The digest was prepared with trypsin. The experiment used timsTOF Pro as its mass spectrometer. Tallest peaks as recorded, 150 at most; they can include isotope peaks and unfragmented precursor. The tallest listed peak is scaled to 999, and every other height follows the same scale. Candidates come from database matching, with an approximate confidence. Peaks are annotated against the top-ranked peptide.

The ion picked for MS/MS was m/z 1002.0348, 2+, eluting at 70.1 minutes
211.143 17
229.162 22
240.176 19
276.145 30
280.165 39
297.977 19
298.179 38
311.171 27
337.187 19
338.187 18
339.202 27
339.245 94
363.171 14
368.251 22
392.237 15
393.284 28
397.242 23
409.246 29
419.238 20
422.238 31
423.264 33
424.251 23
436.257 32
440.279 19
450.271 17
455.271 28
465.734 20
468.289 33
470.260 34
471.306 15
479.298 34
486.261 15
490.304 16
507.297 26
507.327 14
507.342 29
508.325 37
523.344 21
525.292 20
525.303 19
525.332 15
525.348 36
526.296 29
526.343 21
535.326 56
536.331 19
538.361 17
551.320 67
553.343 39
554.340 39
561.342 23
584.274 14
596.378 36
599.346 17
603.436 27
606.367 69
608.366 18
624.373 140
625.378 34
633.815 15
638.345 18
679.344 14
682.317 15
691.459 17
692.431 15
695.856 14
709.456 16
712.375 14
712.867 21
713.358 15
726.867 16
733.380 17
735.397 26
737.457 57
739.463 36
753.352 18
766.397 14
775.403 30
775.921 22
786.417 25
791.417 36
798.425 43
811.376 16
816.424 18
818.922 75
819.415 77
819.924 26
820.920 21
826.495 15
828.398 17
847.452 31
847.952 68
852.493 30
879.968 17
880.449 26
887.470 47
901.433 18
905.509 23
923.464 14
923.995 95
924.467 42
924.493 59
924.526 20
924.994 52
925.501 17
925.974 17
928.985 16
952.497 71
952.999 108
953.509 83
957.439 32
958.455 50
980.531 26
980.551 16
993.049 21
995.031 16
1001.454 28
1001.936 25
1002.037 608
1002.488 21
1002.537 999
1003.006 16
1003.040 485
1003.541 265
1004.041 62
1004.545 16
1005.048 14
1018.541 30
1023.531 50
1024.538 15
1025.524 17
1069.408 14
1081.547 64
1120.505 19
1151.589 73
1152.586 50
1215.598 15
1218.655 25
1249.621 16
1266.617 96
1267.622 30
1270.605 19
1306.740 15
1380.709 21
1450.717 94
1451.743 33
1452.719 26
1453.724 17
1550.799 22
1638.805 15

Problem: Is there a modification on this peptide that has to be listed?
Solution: No.

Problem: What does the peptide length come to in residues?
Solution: 19 residues in total.

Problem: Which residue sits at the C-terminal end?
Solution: K, that is, lysine.

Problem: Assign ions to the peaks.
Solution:
- 423.264: y3+ +LYK
- 551.320: y4+ +Q
- 1023.531: y8+
- 1151.589: y10+ +AG
- 1266.617: y11+ +D
- 633.815: y11++
- 1450.717: y13+ +AI
- 775.403: y14++ +V
- 818.922: y15++ +S
- 923.995: y17++ +PI
- 952.497: y18++ +G
- 553.343: b6+
- 624.373: b7+ +A
- 737.457: b8+ +I
- 852.493: b9+ +D
- 980.531: b11+ +AG
- 1218.655: b13+ +HT
- 847.452: b17++
- 928.985: b18++ +Y
- 766.397: y14-H2O++
- 436.257: b5-H2O+
- 535.326: b6-H2O+
- 606.367: b7-H2O+
- 905.509: b10-H2O+
- 596.378: a7+
- 1002.037: precursor++
- 280.165: internal-PIS-H2O
- 298.179: internal-PIS
- 363.171: internal-SFQ
- 536.331: b6-H2O+ isotope
- 625.378: b7+ isotope
- 924.493: y17++ isotope
- 924.994: y17++ 2nd isotope
- 925.501: y17++ 3rd isotope
- 952.999: y18++ isotope
- 953.509: y18++ 2nd isotope
- 1002.537: precursor++ isotope
- 1003.040: precursor++ 2nd isotope
- 1003.541: precursor++ 3rd isotope
- 1024.538: y8+ isotope
- 1152.586: y10+ isotope
- 1267.622: y11+ isotope

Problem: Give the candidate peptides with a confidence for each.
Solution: VGPISVAIDAGHTSFQLYK - 99%

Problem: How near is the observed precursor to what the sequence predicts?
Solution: The calculated m/z is 1002.0335, so the error is +1.3 ppm.